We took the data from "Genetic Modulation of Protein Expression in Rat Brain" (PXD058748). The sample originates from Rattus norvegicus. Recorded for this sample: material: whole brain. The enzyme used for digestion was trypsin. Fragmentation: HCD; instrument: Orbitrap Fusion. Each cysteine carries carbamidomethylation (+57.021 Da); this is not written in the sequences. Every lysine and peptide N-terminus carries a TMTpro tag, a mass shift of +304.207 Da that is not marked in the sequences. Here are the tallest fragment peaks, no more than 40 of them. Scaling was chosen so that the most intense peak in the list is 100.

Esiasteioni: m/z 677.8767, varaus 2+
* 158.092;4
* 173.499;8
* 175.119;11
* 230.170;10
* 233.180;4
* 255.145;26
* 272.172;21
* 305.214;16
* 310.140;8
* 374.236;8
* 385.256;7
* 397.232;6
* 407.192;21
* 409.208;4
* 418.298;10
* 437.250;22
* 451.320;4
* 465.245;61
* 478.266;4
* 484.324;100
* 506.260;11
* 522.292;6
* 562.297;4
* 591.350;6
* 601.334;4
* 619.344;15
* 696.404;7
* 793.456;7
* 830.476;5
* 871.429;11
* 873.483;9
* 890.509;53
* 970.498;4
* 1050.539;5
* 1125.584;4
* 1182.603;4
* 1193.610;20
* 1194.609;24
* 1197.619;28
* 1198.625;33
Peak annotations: 175.12 y1+ +R | 272.17 y2+ +P | 385.26 y3+ +L | 484.32 y4+ +V | 696.40 y6+ +PD | 793.46 y7+ +P | 397.23 y7++ | 890.51 y8+ +P | 465.25 b1+ +C | 562.30 b2+ +P | 871.43 b5+ +PPD | 970.50 b6+ +V | 158.09 y1-NH3+ | 255.15 y2-NH3+ | 873.48 y8-NH3+ | 437.25 a1+ | 310.14 int. PPD | 407.19 int. PPPD | 409.21 int. PPDV | 506.26 int. PPPDV | 522.29 int. PPDVL | 619.34 int. PPPDVL | 305.21 cleaved tag
Proposed peptides:
  CPPPDVLPR - high
Modifications: only the fixed ones; Formula: C54[13C]7H100N14[15N]2O16S; Monoisotopic mass: 1353.7399 Da; Precursor mass error: -0.8 ppm; Intensity explained: 71%; Bond coverage: 7 of 8; Source protein: G-protein-signaling modulator 1 (Gpsm1, Q9R080); Taxon: Rattus norvegicus; Measured neutral mass: 1353.739 Da; Stretches of unproven order: P4-D5